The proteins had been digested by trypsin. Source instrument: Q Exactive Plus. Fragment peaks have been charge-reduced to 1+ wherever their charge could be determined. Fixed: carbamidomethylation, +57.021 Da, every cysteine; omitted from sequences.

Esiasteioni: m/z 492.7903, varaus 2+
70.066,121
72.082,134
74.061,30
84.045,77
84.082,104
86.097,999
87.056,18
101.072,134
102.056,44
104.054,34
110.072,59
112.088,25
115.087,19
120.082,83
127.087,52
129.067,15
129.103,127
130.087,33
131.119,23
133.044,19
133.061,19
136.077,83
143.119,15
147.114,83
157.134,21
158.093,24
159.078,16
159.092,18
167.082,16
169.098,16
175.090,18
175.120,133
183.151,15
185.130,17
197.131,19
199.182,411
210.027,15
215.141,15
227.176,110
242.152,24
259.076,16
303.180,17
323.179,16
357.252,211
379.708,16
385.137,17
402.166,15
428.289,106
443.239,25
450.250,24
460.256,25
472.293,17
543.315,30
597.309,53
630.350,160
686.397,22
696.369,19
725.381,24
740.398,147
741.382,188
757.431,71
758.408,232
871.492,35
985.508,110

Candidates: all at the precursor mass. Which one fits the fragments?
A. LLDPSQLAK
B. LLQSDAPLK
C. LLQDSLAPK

(B)

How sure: 99%
Fragment matches:
70.07 P immonium
84.05 Q-NH3 immonium
84.08 K-NH3 immonium
86.10 L/I immonium
101.07 Q immonium
129.10 y1-H2O
130.09 y1-NH3
147.11 y1
169.10 internal AP
199.18 a2
227.18 b2
242.15 internal LQ
357.25 y3
379.71 y7^2+
402.17 internal QSDA
428.29 y4
543.32 y5
630.35 y6
725.38 b7
740.40 y7-H2O
741.38 y7-NH3
758.41 y7
871.49 y8